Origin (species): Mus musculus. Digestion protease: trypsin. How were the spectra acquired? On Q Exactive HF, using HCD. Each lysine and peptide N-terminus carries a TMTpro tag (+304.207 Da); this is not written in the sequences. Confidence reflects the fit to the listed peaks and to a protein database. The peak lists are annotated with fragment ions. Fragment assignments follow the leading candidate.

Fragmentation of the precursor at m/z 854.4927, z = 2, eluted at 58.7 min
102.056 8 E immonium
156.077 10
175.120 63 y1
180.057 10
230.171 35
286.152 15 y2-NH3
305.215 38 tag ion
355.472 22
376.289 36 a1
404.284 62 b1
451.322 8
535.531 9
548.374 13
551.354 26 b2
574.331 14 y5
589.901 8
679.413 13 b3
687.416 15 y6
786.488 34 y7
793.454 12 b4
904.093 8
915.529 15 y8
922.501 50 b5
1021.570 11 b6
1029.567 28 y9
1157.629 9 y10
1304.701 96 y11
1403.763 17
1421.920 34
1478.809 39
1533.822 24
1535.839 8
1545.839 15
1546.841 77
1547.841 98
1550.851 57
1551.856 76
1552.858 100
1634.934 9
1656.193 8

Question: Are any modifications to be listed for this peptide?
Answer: None.

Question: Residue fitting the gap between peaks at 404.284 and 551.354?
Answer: A gap of 147.070 fits phenylalanine (F), residue mass 147.068.

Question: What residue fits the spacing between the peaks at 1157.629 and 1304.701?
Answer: Between the peaks lies a gap of 147.072, matching phenylalanine (F), for which the residue mass is 147.068.

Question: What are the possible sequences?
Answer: VFQNEVLGTLQR
Conf.: 0.99

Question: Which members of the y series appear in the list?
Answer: y1, y5, y6, y7, y8, y9, y10 and y11.